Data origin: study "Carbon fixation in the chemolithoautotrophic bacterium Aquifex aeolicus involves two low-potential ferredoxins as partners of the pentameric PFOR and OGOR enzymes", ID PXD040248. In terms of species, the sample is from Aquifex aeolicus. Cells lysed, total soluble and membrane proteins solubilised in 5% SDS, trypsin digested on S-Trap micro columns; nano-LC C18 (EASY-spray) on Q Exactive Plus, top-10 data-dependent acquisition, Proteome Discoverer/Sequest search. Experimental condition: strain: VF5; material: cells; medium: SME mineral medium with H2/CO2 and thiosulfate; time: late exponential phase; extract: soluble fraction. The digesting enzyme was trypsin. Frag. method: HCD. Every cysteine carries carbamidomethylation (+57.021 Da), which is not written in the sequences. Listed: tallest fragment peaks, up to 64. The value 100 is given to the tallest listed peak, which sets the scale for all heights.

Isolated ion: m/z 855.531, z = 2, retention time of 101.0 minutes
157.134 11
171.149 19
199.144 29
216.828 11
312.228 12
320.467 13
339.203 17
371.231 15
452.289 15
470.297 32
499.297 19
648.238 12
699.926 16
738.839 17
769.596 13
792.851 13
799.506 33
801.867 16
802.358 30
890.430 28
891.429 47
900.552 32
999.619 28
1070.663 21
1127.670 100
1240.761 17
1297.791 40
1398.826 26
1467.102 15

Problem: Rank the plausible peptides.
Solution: VVITGIGAVTPLGTGVKK
How sure: almost certain
Could also be: nothing close

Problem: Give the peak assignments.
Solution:
a2 171.149
b2 199.144
b3 312.228
int(VITG) 371.231
b5-H2O 452.289
b5 470.297
y15++ 699.926
y8 799.506
y9 900.552
y10 999.619
y11 1070.663
y12 1127.670
y13 1240.761
y14 1297.791
y15 1398.826

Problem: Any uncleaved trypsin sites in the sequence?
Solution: 1, namely after K17.

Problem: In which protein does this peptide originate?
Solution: 3-oxoacyl-[acyl-carrier-protein] synthase 2 (fabF, O67612), residues 5 to 22.

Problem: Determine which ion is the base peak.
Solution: m/z 1127.670 is assigned as y12, that is, the last 12 residues (GAVTPLGTGVKK), charge 1+.

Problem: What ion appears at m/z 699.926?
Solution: m/z 699.926 is assigned as y15++, that is, the last 15 residues (TGIGAVTPLGTGVKK), charge 2+.